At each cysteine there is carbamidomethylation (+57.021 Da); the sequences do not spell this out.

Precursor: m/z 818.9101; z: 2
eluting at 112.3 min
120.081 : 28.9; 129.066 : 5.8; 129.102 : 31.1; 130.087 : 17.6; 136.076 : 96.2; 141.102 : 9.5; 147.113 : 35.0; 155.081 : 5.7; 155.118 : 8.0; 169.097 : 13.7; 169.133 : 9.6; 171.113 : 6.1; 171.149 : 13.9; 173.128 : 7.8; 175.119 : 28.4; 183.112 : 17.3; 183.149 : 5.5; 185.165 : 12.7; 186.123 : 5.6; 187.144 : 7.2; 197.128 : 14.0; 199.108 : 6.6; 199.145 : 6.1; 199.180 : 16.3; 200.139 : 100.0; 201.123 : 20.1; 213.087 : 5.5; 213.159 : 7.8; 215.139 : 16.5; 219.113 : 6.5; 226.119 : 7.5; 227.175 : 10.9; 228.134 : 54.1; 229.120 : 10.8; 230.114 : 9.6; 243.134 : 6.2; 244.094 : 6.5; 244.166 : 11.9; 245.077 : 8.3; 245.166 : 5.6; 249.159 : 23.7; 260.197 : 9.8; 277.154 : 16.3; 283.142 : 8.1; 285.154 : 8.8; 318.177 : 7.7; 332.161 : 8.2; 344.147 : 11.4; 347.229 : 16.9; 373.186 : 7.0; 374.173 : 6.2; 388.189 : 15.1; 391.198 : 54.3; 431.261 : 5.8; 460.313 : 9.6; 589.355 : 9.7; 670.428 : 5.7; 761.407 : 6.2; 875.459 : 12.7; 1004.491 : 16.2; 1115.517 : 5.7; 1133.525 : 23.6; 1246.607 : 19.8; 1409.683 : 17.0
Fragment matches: 147.113: y1; 260.197: y2; 347.229: y3; 460.313: y4; 589.355: y5; 761.407: y7; 1004.491: y9; 1133.525: y10; 1246.607: y11; 1409.683: y12; 228.134: b2; 391.198: b3; 129.102: y1-H2O; 130.087: y1-NH3; 1115.517: y10-H2O; 373.186: b3-H2O; 374.173: b3-NH3; 200.139: a2; 173.128: int. IS-CO; 183.112: int. IS-H2O; 201.123: int. IS; 215.139: int. LE-CO; 243.134: int. LE; 244.094: int. EN; 245.077: int. DE; 249.159: int. LY-CO; 277.154: int. LY; 136.076: imm Y
Interpretation: NLYLEENGDEISIK - 0.99
Modifications: none | Chemical formula: C71H113N17O27 | Monoisotopic mass: 1635.7992 Da | Mass error: +3.9 ppm | Share of listed intensity explained: 64% | Protein match: Translation initiation factor eIF2B subunit epsilon (eif-2bepsilon, Q18994) | Protein positions: 303-316 | Species: Caenorhabditis elegans | Neutral mass: 1635.806 Da

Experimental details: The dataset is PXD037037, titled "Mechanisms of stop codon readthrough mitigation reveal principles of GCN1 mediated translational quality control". The study's record names Caenorhabditis elegans and Homo sapiens. Protease for the digest: trypsin. Instrument: Q Exactive HF (fragmentation by HCD).